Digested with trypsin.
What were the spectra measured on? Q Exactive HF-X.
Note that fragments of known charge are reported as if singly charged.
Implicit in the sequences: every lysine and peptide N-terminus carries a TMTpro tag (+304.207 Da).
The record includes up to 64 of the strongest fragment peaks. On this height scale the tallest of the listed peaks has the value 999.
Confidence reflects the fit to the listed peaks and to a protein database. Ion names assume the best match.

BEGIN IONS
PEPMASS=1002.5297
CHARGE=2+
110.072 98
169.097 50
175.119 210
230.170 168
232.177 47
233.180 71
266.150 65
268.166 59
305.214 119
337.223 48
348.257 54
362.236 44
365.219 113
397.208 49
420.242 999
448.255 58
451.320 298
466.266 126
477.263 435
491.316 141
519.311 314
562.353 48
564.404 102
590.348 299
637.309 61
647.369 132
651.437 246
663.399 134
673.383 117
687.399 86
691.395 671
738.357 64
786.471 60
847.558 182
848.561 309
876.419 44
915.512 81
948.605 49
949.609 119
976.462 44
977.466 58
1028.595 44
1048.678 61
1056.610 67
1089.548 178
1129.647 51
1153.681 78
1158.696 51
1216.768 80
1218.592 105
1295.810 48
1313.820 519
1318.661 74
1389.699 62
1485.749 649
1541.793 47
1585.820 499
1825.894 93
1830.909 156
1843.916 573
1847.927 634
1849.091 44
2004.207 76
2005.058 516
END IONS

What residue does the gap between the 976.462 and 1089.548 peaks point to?
Delta = 113.086; match: leucine or isoleucine (L/I) (residue mass 113.084).

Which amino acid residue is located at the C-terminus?
Arginine, i.e. R.

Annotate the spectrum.
m/z 175.119: y1
m/z 637.309: y4
m/z 738.357: y5
m/z 976.462: y7
m/z 1089.548: y8
m/z 1218.592: y9
m/z 1485.749: y12
m/z 420.242: b1
m/z 519.311: b2
m/z 687.399: b4
m/z 786.471: b5
m/z 915.512: b6
m/z 1028.595: b7
m/z 1129.647: b8
m/z 491.316: a2
m/z 268.166: internal VPA
m/z 397.208: internal PAVE
m/z 110.072: Imm-H
m/z 305.214: cleaved tag

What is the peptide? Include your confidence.
DVPAVEITHTFWER [very strong]

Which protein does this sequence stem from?
Amine oxidase [flavin-containing] A (MAOA, P21397), residues 480 to 493.